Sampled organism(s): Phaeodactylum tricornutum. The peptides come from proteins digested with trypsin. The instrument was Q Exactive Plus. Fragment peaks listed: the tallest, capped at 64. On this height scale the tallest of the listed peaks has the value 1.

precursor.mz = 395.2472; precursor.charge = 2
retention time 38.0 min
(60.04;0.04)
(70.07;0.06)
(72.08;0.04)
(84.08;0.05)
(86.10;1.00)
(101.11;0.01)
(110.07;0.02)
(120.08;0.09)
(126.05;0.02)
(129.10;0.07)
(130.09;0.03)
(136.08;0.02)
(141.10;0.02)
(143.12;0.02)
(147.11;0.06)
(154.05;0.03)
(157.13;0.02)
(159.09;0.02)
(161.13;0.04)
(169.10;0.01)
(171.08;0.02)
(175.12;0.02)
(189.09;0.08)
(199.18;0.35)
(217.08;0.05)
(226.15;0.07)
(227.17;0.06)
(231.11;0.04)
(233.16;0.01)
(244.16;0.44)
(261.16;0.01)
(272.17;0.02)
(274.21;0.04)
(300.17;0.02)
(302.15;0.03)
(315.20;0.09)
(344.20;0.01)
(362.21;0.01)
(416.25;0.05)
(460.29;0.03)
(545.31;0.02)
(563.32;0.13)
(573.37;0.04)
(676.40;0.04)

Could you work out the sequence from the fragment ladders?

A precursor at m/z 395.2472 with charge 2+ means a neutral mass of 788.480 Da.

Take water plus a proton (19.018) as the start and read the y series from the C-terminus:
y1 147.11: +128.09 = K
y2 244.16: +97.05 = P
y3 315.20: +71.04 = A
y4 416.25: +101.05 = T
y5 563.32: +147.07 = F
y6 676.40: +113.08 = L/I
Interval from the last y ion to the full peptide (MH+): 113.09 = L/I

Match = LLFTAPK, mass (calc.) = 788.480 Da. The ladders do not distinguish L from I.

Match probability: 0.99
Explained peaks:
m/z 147.11: y1
m/z 244.16: y2
m/z 315.20: y3
m/z 416.25: y4
m/z 563.32: y5
m/z 676.40: y6
m/z 227.17: b2
m/z 129.10: y1-H2O
m/z 130.09: y1-NH3
m/z 226.15: y2-H2O
m/z 545.31: y5-H2O
m/z 199.18: a2
m/z 141.10: int(AP-CO)
m/z 169.10: int(AP)
m/z 233.16: int(LF-CO)
m/z 261.16: int(LF)
m/z 344.20: int(LFT-H2O)
m/z 362.21: int(LFT)
m/z 70.07: imm. P
m/z 84.08: imm. K-NH3
m/z 86.10: imm. L/I
m/z 101.11: imm. K
m/z 120.08: imm. F